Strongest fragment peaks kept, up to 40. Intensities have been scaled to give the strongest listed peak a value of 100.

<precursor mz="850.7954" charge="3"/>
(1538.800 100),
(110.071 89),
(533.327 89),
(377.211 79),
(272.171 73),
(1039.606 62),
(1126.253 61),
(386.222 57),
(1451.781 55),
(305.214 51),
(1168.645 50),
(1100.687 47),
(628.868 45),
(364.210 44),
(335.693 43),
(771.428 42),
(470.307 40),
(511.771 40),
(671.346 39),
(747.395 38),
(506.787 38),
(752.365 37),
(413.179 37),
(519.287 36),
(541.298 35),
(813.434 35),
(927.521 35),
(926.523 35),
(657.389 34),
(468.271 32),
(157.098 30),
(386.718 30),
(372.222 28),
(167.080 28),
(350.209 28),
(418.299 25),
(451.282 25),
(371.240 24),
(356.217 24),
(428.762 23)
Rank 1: [+304.2071]-LDHTLQSPWEIAAQWVVPR, 0.99
Modified residues: a TMTpro tag on the N-terminus
Elemental formula: C112[13C]7H181N29[15N]2O31
Precursor mass error: -2.8 ppm
Cleavages seen: 12 of 18
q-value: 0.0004
Stretches of unproven order: L5-Q6, P8-W9, A12-W15, P18-R19
Peak assignments: 110.071 (imm. H), 272.171 (y2), 305.214 (intact tag), 335.693 (b3^2), 371.240 (y3), 377.211 (b4-H2O^2), 386.222 (b4^2), 413.179 (internal-PWE), 418.299 (b1), 470.307 (y4), 506.787 (b6^2), 533.327 (b2), 541.298 (b7-H2O^2), 747.395 (b10-H2O^2), 771.428 (b4), 926.523 (y8), 927.521 (y8 M+1), 1039.606 (y9), 1168.645 (y10), 1451.781 (y12), 1538.800 (y13)

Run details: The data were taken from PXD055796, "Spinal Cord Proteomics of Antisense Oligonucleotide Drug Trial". In terms of species, the sample is from Homo sapiens. Sample conditions: run type: fraction series; material: spinal cord tissue; extract: high-pH reversed-phase peptide fraction; fraction: 28. The peptides result from digestion with trypsin. The measurements used Orbitrap Astral as the mass spectrometer and HCD for fragmentation.